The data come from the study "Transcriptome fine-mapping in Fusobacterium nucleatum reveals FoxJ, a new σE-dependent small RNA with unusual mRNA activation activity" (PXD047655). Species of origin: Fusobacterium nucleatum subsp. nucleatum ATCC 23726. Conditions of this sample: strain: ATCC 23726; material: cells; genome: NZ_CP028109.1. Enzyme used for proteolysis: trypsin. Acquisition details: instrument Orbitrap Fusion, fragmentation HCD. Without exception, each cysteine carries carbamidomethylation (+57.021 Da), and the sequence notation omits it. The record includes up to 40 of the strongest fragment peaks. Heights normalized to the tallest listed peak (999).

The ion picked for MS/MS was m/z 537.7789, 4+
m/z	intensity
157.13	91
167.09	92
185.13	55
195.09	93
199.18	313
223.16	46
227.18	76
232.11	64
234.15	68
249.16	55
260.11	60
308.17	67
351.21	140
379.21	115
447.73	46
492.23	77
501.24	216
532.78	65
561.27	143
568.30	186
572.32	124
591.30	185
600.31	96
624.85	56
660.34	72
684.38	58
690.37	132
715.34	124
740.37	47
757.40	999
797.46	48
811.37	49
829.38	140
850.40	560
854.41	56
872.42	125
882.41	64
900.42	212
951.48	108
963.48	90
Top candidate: ERTNVN(deam)GGAIALGHPVGASGNR, probability 0.98
PTMs: deamidation on N6
Molecular formula: C88H146N32O31
Monoisotopic mass: 2147.0832 Da
Precursor mass error: +1.5 ppm
Matched intensity: 63%
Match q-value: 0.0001
Source protein: Acetyl-CoA C-acetyltransferase (atoB, D5RE94)
Position in protein: 344-365
Measured neutral mass: 2147.086 Da
Stretches of unproven order: E1-N4, G17-R22
Explained peaks:
157.13	91	internal-AI-CO
167.09	92	internal-GH-CO
185.13	55	internal-AI
195.09	93	internal-GH
199.18	313	?
223.16	46	?
227.18	76	?
232.11	64	?
234.15	68	?
249.16	55	?
260.11	60	?
308.17	67	internal-LGH
351.21	140	?
379.21	115	internal-ALGH
447.73	46	y9++
492.23	77	?
501.24	216	b4+
532.78	65	y11++
561.27	143	y6+
568.30	186	y12++
572.32	124	a5+
591.30	185	?
600.31	96	b5+
624.85	56	y13++
660.34	72	y7+
684.38	58	?
690.37	132	?
715.34	124	b6+
740.37	47	y8-NH3+
757.40	999	y8+
797.46	48	?
811.37	49	b8-H2O+
829.38	140	b8+
850.40	560	?
854.41	56	?
872.42	125	a9+
882.41	64	b9-H2O+
900.42	212	b9+
951.48	108	y10+
963.48	90	?